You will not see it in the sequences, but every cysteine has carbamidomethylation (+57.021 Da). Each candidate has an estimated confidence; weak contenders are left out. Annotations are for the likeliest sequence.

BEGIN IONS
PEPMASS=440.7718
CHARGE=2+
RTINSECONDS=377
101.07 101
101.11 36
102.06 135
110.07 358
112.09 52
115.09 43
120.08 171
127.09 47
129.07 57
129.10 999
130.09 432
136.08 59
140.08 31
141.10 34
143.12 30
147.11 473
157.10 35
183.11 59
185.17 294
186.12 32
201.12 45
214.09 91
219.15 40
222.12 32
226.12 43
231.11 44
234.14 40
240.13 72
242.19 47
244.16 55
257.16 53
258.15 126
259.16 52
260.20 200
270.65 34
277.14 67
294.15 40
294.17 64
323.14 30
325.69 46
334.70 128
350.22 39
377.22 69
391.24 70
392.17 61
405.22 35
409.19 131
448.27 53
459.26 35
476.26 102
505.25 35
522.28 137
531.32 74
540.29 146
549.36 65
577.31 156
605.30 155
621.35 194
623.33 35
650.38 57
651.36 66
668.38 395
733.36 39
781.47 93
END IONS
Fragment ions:
m/z 147.11: y1
m/z 260.20: y2
m/z 531.32: y4
m/z 668.38: y5
m/z 334.70: y5^2
m/z 781.47: y6
m/z 391.24: y6^2
m/z 350.22: b3
m/z 621.35: b5
m/z 129.10: y1-H2O
m/z 130.09: y1-NH3
m/z 242.19: y2-H2O
m/z 257.16: y4-H2O^2
m/z 650.38: y5-H2O
m/z 651.36: y5-NH3
m/z 325.69: y5-H2O^2
m/z 185.17: a2
m/z 294.17: internal HR
m/z 409.19: internal HRD
m/z 522.28: internal IHRD
m/z 101.11: immonium K
m/z 110.07: immonium H
m/z 112.09: immonium R-NH3
Sequence: VIHRDIK [60%]; VLHRDLK [35%]
Mass alone cannot separate the I and L versions.

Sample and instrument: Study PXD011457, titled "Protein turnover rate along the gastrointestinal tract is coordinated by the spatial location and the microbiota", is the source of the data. This sample is of Mus musculus origin. Experimental condition: fraction: SAX fraction pH 11. The peptides come from proteins digested with trypsin. The method of fragmentation was HCD.